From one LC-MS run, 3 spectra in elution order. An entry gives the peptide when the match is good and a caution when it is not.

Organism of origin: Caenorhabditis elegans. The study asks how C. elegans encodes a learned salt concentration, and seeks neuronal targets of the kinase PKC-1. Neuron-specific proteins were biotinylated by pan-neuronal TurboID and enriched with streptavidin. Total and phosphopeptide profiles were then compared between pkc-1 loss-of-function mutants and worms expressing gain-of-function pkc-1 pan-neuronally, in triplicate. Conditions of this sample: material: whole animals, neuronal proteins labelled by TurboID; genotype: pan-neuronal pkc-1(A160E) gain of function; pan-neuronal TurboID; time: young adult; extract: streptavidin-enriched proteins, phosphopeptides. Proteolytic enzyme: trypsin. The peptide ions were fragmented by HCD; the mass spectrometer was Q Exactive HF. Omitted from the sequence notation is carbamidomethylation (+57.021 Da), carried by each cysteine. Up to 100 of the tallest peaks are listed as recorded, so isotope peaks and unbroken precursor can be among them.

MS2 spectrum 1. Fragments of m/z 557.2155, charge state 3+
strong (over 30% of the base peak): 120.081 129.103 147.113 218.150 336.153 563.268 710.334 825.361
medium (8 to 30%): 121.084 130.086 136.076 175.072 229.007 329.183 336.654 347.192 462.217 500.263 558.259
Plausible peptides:
#1 SSKEDS(+79.97)MDFTDEAK (likely, 65%)
#2 SS(+79.97)KEDSMDFTDEAK (unlikely, 15%)
#3 S(+79.97)SKEDSMDFTDEAK (unlikely, 15%)
Too few site-determining ions to place the modification firmly.
Protein match: Rap guanine nucleotide exchange factor (pxf-1, G5EDB9)
Position in protein: 739-752
Species: Caenorhabditis elegans
Ions assigned under the best match: imm F 120.081; imm F M+1 121.084; y1-H2O 129.103; y1-NH3 130.086; y1 147.113; b2 175.072; y2 218.150; y3-H2O 329.183; y3 347.192; y4 462.217; y5 563.268; y6 710.334; y7 825.361

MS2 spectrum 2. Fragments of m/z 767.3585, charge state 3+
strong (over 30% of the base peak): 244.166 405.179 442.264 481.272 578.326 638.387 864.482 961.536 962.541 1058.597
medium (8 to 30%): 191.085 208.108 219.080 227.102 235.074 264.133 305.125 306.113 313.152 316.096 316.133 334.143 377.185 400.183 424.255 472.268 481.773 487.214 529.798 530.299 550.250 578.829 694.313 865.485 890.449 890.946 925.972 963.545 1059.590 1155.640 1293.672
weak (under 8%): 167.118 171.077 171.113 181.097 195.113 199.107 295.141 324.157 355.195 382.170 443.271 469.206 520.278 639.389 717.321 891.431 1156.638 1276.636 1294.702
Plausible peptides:
#1 VSM(+15.99)APSQSSSS(+79.97)PPPPEPVPTPK (unlikely, 35%)
#2 VSM(+15.99)APSQSS(+79.97)SSPPPPEPVPTPK (unlikely, 20%)
#3 VSM(+15.99)APSQSSS(+79.97)SPPPPEPVPTPK (unlikely, 15%)
#4 VSM(+15.99)APSQS(+79.97)SSSPPPPEPVPTPK (unlikely, 15%)
Too few site-determining ions to place the modification firmly.
Protein match: Coronin-7 (pod-1, K8ESK9)
Position in protein: 430-451
Species: Caenorhabditis elegans
Ions assigned under the best match: int PP-CO 167.118; int PT-CO 171.113; int PT-H2O 181.097; int M(+15.99)A-CO 191.085; int PP 195.113; int PT 199.107; int M(+15.99)A 219.080; int PE 227.102; int SM(+15.99) 235.074; y2 244.166; int PSQ-H2O 295.141; int SM(+15.99)A 306.113; int PSQ 313.152; b3-H2O 316.133; int PPE 324.157; b3 334.143; a4 377.185; int PSQS 400.183; b4 405.179; y4-H2O 424.255; y4 442.264; y4 M+1 443.271; y9-H2O++ 472.268; y9++ 481.272; y9++ M+1 481.773; int PSQSS 487.214; int PPEPV 520.278; y10++ 529.798; y10++ M+1 530.299; y11++ 578.326; y11++ M+1 578.829; y6 638.387; y6 M+1 639.389; b7 717.321; y8 864.482; y8 M+1 865.485; y9 961.536; y9 M+1 962.541; y9 M+2 963.545; y10 1058.597; y11 1155.640; y11 M+1 1156.638

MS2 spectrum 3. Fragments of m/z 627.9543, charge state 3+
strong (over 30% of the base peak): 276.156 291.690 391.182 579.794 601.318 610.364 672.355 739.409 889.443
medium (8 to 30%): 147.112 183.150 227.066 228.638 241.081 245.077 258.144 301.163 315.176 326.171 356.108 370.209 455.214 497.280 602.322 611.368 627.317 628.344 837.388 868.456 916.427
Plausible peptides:
#1 SARLS(+79.97)LEEDEAPIDEK (probable, 85%)
#2 S(+79.97)ARLSLEEDEAPIDEK (unlikely, 15%)
Too few site-determining ions to place the modification firmly.
Precursor error: +0.3 ppm
Share of listed intensity explained: 73%
Protein match: DNA-directed RNA polymerase III subunit RPC4 (CELE_F26E4.4, P90847)
Position in protein: 173-188
Species: Caenorhabditis elegans
Ions assigned under the best match: y1 147.112; int ED-H2O 227.066; int ED 245.077; y2-H2O 258.144; y2 276.156; y5++ 301.163; b3 315.176; int PID 326.171; b7-H3PO4++ 370.209; y3 391.182; int PIDE 455.214; b5-H3PO4 497.280; y5 601.318; y5 M+1 602.322; b6-H3PO4 610.364; b6-H3PO4 M+1 611.368; y6 672.355; b7-H3PO4 739.409; b7 837.388; b8-H3PO4 868.456; y8 916.427